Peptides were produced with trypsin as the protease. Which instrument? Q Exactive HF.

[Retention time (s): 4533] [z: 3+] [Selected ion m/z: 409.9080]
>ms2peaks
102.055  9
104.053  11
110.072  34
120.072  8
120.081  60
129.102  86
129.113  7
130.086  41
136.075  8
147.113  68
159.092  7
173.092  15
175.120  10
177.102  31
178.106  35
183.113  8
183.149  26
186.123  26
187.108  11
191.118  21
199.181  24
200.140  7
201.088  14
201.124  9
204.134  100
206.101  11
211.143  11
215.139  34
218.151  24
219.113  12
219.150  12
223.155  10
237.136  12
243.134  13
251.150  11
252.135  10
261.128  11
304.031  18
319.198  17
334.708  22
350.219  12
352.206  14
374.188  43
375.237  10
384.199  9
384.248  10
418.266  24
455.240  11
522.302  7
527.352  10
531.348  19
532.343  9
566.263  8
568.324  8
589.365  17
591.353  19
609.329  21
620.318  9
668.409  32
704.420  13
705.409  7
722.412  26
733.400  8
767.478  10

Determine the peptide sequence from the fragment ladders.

The precursor, m/z 409.9080 with charge state 3+, has neutral mass 1226.702 Da.

The y series goes from the C-terminus, and its starting value is water plus a proton (19.018):
y1 147.113: +128.095 = K
y2 218.151: +71.038 = A
y3 319.198: +101.047 = T
y4 418.266: +99.068 = V
y5 531.348: +113.082 = L/I
y6 668.409: +137.061 = H
y7 767.478: +99.069 = V
Step from the last y ion to MH+: 460.23 = residues not identified by this step

The steps fix {460.23}VHLVTAK, where a mass stands for residues that they leave open. Mass does not tell L from I, so L stands for either.

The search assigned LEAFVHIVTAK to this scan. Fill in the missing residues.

- LEAF: calculated 460.232, observed 460.23
Calculated mass 1226.702 Da; observed 1226.702 Da.

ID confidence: confident, 99%
Peak identities: 102.055 is imm E, 110.072 is imm H, 120.081 is imm F, 129.102 is y1-H2O, 130.086 is y1-NH3, 147.113 is y1, 200.140 is y2-H2O, 201.124 is y2-NH3, 215.139 is a2, 218.151 is y2, 243.134 is b2, 319.198 is y3, 334.708 is y6 2+, 350.219 is int(VHI), 375.237 is y7-H2O 2+, 418.266 is y4, 455.240 is int(AFVH), 531.348 is y5, 668.409 is y6, 767.478 is y7